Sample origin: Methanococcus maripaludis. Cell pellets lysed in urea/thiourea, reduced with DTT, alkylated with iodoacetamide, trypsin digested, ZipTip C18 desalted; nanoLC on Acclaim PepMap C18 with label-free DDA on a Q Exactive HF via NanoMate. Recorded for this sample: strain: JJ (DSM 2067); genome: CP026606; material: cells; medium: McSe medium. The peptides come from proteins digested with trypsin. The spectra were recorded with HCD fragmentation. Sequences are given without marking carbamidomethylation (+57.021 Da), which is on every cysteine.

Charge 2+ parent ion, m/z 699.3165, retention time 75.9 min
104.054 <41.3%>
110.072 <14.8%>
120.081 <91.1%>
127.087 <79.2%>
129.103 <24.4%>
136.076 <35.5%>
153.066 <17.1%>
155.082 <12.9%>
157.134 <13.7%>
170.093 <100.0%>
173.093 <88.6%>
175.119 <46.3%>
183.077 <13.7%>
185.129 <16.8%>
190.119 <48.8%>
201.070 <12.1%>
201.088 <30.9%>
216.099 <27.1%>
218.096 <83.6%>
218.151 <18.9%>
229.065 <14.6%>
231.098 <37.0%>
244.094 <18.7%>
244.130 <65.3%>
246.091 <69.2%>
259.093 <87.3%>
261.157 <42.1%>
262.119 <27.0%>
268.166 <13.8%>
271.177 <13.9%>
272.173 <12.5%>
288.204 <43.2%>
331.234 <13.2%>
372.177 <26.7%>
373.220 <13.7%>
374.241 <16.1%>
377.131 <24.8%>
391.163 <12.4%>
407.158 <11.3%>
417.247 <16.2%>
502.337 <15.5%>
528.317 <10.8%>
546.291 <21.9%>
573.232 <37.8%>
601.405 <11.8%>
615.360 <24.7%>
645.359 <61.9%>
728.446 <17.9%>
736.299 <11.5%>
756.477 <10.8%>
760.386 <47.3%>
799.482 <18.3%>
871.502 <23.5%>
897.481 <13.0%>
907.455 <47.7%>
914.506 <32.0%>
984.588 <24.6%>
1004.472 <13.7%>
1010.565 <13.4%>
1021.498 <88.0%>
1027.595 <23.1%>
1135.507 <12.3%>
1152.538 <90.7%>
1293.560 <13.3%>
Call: NMMNFDVEELR
Certainty: 99%
Chemical formula: C58H92N16O20S2 | Error: +5.0 ppm
Peak assignments: 104.05: imm. M; 120.08: imm. F; 175.12: y1; 218.10: a2; 229.07: b2-NH3; 231.10: int EE-CO; 246.09: b2; 259.09: int EE; 262.12: int NF; 271.18: y2-NH3; 288.20: y2; 372.18: int EEL; 377.13: b3; 417.25: y3; 546.29: y4; 645.36: y5; 760.39: y6; 907.46: y7; 1004.47: y8-NH3; 1021.50: y8; 1135.51: y9-NH3; 1152.54: y9